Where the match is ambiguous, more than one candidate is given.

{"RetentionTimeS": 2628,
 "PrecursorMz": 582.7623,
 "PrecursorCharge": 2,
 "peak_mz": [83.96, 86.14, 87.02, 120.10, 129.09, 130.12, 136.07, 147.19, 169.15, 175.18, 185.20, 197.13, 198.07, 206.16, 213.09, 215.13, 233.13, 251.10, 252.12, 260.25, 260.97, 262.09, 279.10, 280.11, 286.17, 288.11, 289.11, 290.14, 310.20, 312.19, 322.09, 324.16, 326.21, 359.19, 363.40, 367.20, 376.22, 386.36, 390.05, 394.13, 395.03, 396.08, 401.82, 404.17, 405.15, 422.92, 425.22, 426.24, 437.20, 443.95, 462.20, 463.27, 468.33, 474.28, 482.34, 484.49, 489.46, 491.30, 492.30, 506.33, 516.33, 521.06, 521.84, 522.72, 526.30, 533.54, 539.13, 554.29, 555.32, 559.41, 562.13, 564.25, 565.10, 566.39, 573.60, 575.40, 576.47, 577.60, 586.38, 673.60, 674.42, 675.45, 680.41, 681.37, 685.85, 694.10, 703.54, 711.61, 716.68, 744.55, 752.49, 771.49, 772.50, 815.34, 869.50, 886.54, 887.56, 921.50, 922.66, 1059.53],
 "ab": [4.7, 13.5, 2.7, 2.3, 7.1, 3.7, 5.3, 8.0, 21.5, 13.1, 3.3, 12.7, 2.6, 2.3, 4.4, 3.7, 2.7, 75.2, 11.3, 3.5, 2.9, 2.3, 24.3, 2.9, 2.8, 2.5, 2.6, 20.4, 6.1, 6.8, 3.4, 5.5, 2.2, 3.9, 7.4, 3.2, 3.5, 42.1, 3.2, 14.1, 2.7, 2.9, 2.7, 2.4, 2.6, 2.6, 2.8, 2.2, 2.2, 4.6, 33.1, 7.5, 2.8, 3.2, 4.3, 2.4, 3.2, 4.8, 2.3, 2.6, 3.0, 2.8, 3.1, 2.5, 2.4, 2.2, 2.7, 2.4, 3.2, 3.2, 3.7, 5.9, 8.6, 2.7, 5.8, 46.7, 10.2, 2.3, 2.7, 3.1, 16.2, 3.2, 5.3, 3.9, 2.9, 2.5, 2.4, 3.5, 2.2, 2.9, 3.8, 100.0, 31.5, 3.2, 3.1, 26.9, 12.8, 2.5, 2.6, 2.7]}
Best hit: DYDPVLGDDR [0.99]
PTMs: none; Elemental formula: C49H73N13O20; Monoisotopic mass: 1163.5095 Da; Precursor error: +0.5 ppm; Matched intensity: 62%; Cleavages seen: 8 of 9; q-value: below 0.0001; Taxon: Toxoplasma gondii; Observed mass: 1163.510 Da; Order not shown by the fragments: D1-Y2
Matched peaks: Imm-L/I at 86.14 | Imm-Y at 136.07 | y1+ at 175.18 | a2+ at 251.10 | b2+ at 279.10 | y2+ at 290.14 | b3-H2O+ at 376.22 | y7++ at 386.36 | b3+ at 394.13 | b3+ iso1 at 395.03 | y3+ at 405.15 | y4+ at 462.20 | b4+ at 491.30 | y5+ at 575.40 | y5+ iso1 at 576.47 | y6+ at 674.42 | y7+ at 771.49 | y7+ iso1 at 772.50 | y8-NH3+ at 869.50 | y8+ at 886.54 | y8+ iso1 at 887.56

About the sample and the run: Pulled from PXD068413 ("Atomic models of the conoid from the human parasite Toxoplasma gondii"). Species sampled: Toxoplasma gondii. Proteolysis: trypsin. Spectra from Orbitrap Eclipse. Expect fragment mass errors of up to 0.5 m/z.